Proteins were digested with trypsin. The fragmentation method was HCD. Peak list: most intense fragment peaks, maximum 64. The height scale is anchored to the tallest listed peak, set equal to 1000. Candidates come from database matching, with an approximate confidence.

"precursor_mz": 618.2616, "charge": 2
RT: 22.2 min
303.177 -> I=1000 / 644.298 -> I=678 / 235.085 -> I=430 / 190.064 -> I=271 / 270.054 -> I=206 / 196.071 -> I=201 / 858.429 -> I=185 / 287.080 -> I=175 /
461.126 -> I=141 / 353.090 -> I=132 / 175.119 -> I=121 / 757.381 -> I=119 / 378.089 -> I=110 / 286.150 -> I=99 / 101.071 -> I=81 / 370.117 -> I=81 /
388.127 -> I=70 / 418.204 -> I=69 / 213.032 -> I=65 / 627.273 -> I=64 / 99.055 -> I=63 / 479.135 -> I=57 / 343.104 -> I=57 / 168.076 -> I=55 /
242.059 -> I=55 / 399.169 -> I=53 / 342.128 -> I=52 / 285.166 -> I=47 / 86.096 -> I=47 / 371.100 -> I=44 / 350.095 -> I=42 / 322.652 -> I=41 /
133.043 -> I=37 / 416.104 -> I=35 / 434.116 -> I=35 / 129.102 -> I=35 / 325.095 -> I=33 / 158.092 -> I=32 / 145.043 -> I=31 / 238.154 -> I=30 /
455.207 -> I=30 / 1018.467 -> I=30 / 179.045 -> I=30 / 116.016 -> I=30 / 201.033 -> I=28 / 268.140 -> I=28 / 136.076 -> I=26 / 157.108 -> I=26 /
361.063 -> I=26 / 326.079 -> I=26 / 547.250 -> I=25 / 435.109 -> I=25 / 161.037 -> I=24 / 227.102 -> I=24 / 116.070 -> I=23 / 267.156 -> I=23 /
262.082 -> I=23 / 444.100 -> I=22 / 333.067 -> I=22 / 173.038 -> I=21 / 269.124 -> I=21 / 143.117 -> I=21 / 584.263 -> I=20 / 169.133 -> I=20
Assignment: [+57.0215]-C[+57.0215]C[+57.0215]TLPEDQR
Est. probability: 90%
PTMs: carbamidomethylation on the N-terminus, carbamidomethylation on C1 and carbamidomethylation on C2
Precursor error: +1.3 ppm
Share of listed intensity explained: 59%
Backbone bonds with an ion: 8 of 8
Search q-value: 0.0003
Observed mass: 1234.509 Da
Order not fixed by the main ion series: none
Annotated peaks:
  86.096 immonium L/I
  101.071 immonium Q
  133.043 immonium C(cam)
  157.108 y1-H2O
  158.092 y1-NH3
  175.119 y1
  190.064 a1
  227.102 internal PE
  262.082 internal C[+57.0215]T
  285.166 y2-H2O
  286.150 y2-NH3
  303.177 y2
  322.652 y5^2+
  342.128 internal PED
  350.095 a2
  378.089 b2
  418.204 y3
  461.126 b3-H2O
  479.135 b3
  547.250 y4
  627.273 y5-NH3
  644.298 y5
  757.381 y6
  858.429 y7
  1018.467 y8